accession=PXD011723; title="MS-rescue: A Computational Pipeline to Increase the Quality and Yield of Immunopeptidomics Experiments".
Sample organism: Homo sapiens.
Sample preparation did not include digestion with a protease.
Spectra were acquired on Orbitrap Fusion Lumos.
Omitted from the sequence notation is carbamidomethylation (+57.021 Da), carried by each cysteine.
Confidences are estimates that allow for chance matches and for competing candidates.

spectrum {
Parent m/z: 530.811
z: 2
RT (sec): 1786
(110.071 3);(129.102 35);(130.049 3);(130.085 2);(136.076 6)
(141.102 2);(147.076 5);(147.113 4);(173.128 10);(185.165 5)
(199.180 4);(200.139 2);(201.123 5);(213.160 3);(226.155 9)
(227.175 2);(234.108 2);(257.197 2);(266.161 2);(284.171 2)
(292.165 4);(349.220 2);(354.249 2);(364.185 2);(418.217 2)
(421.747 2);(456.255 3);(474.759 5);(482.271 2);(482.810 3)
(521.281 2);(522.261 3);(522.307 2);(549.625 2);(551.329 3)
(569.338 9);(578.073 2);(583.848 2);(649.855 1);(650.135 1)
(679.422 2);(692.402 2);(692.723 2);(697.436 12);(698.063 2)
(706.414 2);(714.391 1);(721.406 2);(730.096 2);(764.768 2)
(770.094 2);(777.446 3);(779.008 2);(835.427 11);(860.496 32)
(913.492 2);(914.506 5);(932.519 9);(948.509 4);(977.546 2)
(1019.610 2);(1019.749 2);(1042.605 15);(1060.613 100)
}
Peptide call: SLYKLTAHK, probability 99%
Formula: C49H81N13O13; Calculated mass: 1059.6077 Da; Explained intensity: 64%; Backbone bonds with an ion: 7 of 8; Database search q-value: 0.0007; Organism: Homo sapiens; Neutral mass: 1059.607 Da
Peak annotations:
m/z 110.071: immonium H
m/z 129.102: y1-18
m/z 130.085: y1-17
m/z 136.076: immonium Y
m/z 147.113: y1
m/z 173.128: a2
m/z 201.123: b2
m/z 266.161: y2-18
m/z 284.171: y2
m/z 349.220: y6(2+)
m/z 364.185: b3
m/z 421.747: y7-18(2+)
m/z 456.255: y4
m/z 551.329: y5-18
m/z 569.338: y5
m/z 679.422: y6-18
m/z 697.436: y6
m/z 706.414: b6
m/z 777.446: b7
m/z 860.496: y7
m/z 914.506: b8
m/z 1060.613: prec